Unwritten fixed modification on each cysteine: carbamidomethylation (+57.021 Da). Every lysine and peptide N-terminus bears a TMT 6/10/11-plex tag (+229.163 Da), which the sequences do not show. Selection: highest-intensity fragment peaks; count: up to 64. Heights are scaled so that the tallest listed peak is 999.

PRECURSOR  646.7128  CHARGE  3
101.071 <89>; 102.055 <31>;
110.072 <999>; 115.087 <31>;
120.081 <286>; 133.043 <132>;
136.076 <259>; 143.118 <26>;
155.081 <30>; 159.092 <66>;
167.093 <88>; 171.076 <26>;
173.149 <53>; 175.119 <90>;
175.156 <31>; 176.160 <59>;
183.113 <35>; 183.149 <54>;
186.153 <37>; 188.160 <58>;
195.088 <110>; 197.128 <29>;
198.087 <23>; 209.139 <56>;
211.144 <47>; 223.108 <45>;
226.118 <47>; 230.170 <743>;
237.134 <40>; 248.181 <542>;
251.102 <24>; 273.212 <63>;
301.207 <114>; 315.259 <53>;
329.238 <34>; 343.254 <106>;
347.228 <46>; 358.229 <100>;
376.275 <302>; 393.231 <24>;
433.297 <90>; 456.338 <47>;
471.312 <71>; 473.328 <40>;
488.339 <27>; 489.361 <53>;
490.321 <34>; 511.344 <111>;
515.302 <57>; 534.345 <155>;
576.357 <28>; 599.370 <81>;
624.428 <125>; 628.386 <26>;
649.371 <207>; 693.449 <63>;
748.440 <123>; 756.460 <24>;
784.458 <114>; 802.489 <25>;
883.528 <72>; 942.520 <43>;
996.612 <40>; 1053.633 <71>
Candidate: APIICVLGHVDTGK
Confidence: secure
Modifications: only the fixed ones; Formula: C81[13C]8H150N20[15N]2O23S; Explained intensity: 52%; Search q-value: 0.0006; Protein match: Eukaryotic translation initiation factor 5B (EIF5B, O60841); Species: Homo sapiens; Measured neutral mass: 1937.117 Da; Order taken from the database: P2-I3
Annotated peaks:
- y1 +K, 376.275
- y2 +G, 433.297
- y3 +T, 534.345
- y4 +D, 649.371
- y5 +V, 748.440
- y7 +GH, 942.520
- b1 +A, 301.207
- b3 +PI, 511.344
- b4 +I, 624.428
- b5 +C, 784.458
- b6 +V, 883.528
- b7 +L, 996.612
- b8 +G, 1053.633
- a1, 273.212
- a5, 756.460
- imm H, 110.072
- imm C(cam), 133.043
- cleaved tag, 230.170

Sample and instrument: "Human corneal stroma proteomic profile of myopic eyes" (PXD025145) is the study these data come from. This one is from Homo sapiens. Recorded for this sample: run type: fraction series; material: corneal stroma tissue (surgical lenticule); clinical group: myopia; tmt channels: low myopia (3 pools) and high myopia (3 pools); fraction: fraction 14. Proteolysis: trypsin. These are HCD spectra acquired on Q Exactive.